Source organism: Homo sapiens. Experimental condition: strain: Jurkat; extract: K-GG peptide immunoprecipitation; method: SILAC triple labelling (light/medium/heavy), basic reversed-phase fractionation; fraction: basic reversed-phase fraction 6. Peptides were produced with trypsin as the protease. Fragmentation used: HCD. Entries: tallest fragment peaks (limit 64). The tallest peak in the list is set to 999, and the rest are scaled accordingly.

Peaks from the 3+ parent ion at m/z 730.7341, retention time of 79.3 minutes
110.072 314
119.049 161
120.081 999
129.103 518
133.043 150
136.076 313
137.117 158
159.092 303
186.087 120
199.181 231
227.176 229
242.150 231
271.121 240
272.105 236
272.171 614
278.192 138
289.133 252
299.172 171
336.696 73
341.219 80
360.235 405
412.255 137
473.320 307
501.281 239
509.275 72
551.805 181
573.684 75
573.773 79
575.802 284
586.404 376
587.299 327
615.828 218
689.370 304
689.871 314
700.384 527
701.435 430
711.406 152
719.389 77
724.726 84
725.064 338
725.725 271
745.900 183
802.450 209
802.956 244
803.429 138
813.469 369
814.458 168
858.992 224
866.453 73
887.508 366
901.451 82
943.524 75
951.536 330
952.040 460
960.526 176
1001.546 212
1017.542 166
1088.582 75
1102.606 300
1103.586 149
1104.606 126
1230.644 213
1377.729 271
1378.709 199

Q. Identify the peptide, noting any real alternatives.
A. C[Carbamidomethyl]KGQLLIFGATNWDLIGRK
Assignment confidence: secure, 99%

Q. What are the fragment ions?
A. 360.24 is y3, 473.32 is y4, 586.40 is y5, 701.44 is y6, 887.51 is y7, 1001.55 is y8, 501.28 is y8++, 1102.61 is y9, 551.81 is y9++, 1230.64 is y11, 615.83 is y11++, 1377.73 is y12, 689.37 is y12++, 745.90 is y13++, 802.45 is y14++, 858.99 is y15++, 951.54 is y17++, 289.13 is b2, 587.30 is b5, 700.38 is b6, 813.47 is b7, 960.53 is b8, 1017.54 is b9, 509.28 is b9++, 1088.58 is b10, 129.10 is y1-H2O, 271.12 is b2-H2O, 272.11 is b2-NH3, 943.52 is b8-NH3, 133.04 is a1, 724.73 is p-H2O+++, 725.06 is p-NH3+++, 186.09 is internal GQ, 199.18 is internal LL-CO, 227.18 is internal LL, 242.15 is internal QL, 299.17 is internal GQL, 412.26 is internal GQLL, 120.08 is Imm-F, 159.09 is Imm-W, 689.87 is y12++ isotope, 802.96 is y14++ isotope, 952.04 is y17++ isotope